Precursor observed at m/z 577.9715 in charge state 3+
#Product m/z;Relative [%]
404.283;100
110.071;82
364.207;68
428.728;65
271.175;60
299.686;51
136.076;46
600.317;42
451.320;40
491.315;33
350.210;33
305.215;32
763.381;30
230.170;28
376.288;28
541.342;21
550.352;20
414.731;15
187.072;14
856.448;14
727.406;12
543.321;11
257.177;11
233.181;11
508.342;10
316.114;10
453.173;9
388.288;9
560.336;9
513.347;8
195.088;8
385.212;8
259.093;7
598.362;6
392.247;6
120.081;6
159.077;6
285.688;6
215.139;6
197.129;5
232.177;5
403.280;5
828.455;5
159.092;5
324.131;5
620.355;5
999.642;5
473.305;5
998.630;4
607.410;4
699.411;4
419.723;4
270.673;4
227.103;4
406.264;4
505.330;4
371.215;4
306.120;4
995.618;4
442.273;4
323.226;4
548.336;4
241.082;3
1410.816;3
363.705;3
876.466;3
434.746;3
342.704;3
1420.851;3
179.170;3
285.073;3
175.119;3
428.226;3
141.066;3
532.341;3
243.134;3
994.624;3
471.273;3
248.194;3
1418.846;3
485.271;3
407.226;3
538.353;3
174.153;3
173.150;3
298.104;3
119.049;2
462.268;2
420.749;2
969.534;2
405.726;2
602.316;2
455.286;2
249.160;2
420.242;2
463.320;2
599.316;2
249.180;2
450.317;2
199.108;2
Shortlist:
* [TMTpro]-VHGEEIYC[Methylthio]K[TMTpro], probability 99%
Mods: a TMTpro tag on the N-terminus, methylthio (MMTS) blocking on C8 and a TMTpro tag on K9; Calculated monoisotopic mass: 1730.8981 Da; Precursor mass error: -3.1 ppm; Organism: Homo sapiens; Measured neutral mass: 1730.893 Da; Stretches of unproven order: none
Fragment matches: 451.320: y1 +K[TMTpro] | 600.317: y2 +C[Methylthio] | 763.381: y3 +Y | 876.466: y4 +I | 404.283: b1 +[TMTpro]-V | 541.342: b2 +H | 271.175: b2++ | 598.362: b3 +G | 299.686: b3++ | 727.406: b4 +E | 364.207: b4++ | 856.448: b5 +E | 428.728: b5++ | 969.534: b6 +I | 485.271: b6++ | 419.723: b5-H2O++ | 376.288: a1 | 513.347: a2 | 699.411: a4 | 828.455: a5 | 159.077: internal-GE-CO | 187.072: internal-GE | 195.088: internal-HG | 215.139: internal-EI-CO | 241.082: internal-EE-H2O | 243.134: internal-EI | 259.093: internal-EE | 298.104: internal-GEE-H2O | 306.120: internal-HGE-H2O | 316.114: internal-GEE | 324.131: internal-HGE | 453.173: internal-HGEE | 110.071: immonium H | 136.076: immonium Y | 305.215: intact tag

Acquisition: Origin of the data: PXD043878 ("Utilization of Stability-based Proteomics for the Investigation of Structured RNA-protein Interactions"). The sample originates from Homo sapiens. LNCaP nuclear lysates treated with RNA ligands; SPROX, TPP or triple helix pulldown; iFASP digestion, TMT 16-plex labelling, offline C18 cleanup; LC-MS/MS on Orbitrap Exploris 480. Sample conditions: strain: LNCaP; material: nuclear lysate. Enzyme used for proteolysis: trypsin. Instrument = Orbitrap Exploris 480; fragmentation = HCD.